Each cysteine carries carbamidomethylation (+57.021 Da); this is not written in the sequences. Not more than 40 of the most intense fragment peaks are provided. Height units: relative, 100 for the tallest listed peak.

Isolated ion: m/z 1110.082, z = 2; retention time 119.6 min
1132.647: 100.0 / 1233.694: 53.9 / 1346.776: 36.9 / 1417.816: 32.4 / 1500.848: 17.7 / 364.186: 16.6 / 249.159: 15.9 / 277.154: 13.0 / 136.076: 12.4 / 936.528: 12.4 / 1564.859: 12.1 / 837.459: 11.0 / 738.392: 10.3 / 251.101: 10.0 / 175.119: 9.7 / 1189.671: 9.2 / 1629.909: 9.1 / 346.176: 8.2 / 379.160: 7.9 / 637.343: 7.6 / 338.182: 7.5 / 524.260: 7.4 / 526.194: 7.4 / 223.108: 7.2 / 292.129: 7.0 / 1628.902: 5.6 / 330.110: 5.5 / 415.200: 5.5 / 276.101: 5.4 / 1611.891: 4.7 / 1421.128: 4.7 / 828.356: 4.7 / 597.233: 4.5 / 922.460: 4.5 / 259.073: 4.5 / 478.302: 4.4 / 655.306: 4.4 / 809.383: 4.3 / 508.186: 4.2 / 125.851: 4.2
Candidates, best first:
* IYSYQM(+15.99)ALTPVVVTLWYR, probability 99%
Modified residues: oxidation on M6
Chemical formula: C106H159N23O27S
Share of listed intensity explained: 89%
Backbone bonds with an ion: 14 of 17
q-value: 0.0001
Organism: Homo sapiens
Observed mass: 2218.149 Da
Order not shown by the fragments: I1-Y2, Y4-Q5, P10-V11
Fragment ions:
ion	m/z
y1	175.119
y2	338.182
y3	524.260
y4	637.343
y5	738.392
y6	837.459
y7	936.528
y9	1132.647
y10	1233.694
y11	1346.776
y12	1417.816
y13	1564.859
b2	277.154
b3	364.186
b5	655.306
y13-CH4SO	1500.848
y14-CH4SO	1628.902
b3-H2O	346.176
b7-CH4SO	809.383
b8-CH4SO	922.460
a2	249.159
int. YS-CO	223.108
int. YS	251.101
int. QM(+15.99)	276.101
int. YQ	292.129
int. SYQ	379.160
int. SYQM(+15.99)	526.194
Imm-Y	136.076
y14-CH4SO 13C	1629.909

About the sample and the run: Sample source (organism): Homo sapiens. The sample: strain: hTERT ipn02.3 2lambda Schwann cell line; material: cultured Schwann cells; genotype: NF2 knockout; clone: NF2 knockout clone 3; medium: DMEM with 10% fetal bovine serum; extract: multiplexed kinase inhibitor bead (MIB) enrichment. Proteolysis was carried out with trypsin. Fragment spectra were generated by HCD and measured on Q Exactive HF.